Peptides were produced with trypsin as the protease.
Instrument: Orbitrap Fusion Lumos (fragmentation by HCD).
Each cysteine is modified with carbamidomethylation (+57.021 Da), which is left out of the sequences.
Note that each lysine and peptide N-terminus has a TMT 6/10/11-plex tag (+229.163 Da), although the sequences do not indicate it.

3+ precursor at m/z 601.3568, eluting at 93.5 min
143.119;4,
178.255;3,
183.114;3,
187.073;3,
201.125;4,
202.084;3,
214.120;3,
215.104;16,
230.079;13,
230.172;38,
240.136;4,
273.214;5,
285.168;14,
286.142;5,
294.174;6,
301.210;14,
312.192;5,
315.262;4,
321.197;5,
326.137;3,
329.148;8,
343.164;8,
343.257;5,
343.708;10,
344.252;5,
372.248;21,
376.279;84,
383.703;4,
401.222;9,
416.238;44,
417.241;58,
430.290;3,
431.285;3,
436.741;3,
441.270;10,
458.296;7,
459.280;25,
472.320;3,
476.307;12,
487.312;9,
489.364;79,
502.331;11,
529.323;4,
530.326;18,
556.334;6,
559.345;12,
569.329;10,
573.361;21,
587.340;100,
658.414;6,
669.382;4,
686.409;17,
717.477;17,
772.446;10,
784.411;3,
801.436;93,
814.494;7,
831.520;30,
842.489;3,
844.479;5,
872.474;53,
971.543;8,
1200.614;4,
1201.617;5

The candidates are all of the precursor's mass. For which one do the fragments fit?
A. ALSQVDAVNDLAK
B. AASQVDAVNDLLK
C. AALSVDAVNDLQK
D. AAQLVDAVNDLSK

Choice B, AASQVDAVNDLLK.

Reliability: confident, 99%
Annotated peaks: {"187.073": "internal-DA", "202.084": "internal-ND-CO", "214.120": "internal-VN", "215.104": "internal-VD", "230.079": "internal-ND", "230.172": "intact tag", "273.214": "a1", "286.142": "internal-VDA", "301.210": "b1", "329.148": "internal-VND", "343.164": "internal-QVD", "344.252": "a2", "372.248": "b2", "376.279": "y1", "431.285": "a3", "441.270": "b3-H2O", "459.280": "b3", "489.364": "y2", "559.345": "a4", "569.329": "b4-H2O", "587.340": "b4", "658.414": "a5", "669.382": "b5-NH3", "686.409": "b5", "717.477": "y4", "784.411": "b6-NH3", "801.436": "b6", "814.494": "y5-NH3", "831.520": "y5", "844.479": "a7", "872.474": "b7", "971.543": "b8", "1200.614": "b10", "1201.617": "b10 M+1"}